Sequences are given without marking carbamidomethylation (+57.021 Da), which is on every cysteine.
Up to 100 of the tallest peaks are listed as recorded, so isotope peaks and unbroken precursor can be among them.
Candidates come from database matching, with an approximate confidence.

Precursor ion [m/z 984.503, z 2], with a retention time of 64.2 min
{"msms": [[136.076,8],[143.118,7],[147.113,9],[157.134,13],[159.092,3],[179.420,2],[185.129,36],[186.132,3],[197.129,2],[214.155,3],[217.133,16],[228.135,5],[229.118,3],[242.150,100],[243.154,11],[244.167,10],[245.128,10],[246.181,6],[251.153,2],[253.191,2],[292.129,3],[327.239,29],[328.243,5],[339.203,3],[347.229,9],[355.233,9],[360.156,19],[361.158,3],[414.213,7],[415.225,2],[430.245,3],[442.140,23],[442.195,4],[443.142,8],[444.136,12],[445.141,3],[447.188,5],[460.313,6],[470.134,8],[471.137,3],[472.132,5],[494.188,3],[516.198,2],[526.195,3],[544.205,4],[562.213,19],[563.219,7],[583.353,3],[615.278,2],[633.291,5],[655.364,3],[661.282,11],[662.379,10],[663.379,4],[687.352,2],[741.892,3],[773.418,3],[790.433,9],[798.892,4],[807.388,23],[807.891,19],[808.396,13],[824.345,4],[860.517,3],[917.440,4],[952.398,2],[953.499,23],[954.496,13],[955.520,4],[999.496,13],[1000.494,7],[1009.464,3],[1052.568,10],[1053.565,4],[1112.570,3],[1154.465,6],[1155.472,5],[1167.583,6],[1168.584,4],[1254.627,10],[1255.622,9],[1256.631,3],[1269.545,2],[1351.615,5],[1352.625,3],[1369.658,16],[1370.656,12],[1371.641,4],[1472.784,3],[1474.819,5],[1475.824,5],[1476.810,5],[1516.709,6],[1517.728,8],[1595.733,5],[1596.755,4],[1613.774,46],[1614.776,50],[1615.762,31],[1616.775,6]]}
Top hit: IAGLPFDSDVYQSDLTVK [confident]
Modifications: none
Chemical formula: C89H138N20O30
Calculated mass: 1966.9888 Da
Share of listed intensity explained: 69%
Cleavages seen: 15 of 17
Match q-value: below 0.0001
Neutral mass: 1966.991 Da
Labelled peaks: {"136.076": "Imm-Y", "147.113": "y1", "157.134": "a2", "185.129": "b2", "186.132": "b2 13C", "214.155": "a3", "217.133": "internal PF-CO", "229.118": "internal DL", "242.150": "b3", "243.154": "b3 13C", "245.128": "internal PF", "246.181": "y2", "292.129": "internal YQ", "327.239": "a4", "328.243": "a4 13C", "339.203": "internal AGLP", "347.229": "y3", "355.233": "b4", "360.156": "internal PFD", "361.158": "internal PFD 13C", "447.188": "internal PFDS", "460.313": "y4", "494.188": "internal YQSD", "562.213": "internal PFDSD", "563.219": "internal PFDSD 13C", "661.282": "internal PFDSDV", "662.379": "y6", "663.379": "y6 13C", "773.418": "y7-NH3", "790.433": "y7", "807.388": "y14^2", "807.891": "y14^2 13C", "808.396": "y14^2 13C2", "953.499": "y8", "954.496": "y8 13C", "1052.568": "y9", "1053.565": "y9 13C", "1167.583": "y10", "1168.584": "y10 13C", "1254.627": "y11", "1255.622": "y11 13C", "1256.631": "y11 13C2", "1369.658": "y12", "1370.656": "y12 13C", "1516.709": "y13", "1613.774": "y14", "1614.776": "y14 13C"}

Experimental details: The digest was prepared with trypsin. Fragmentation | HCD.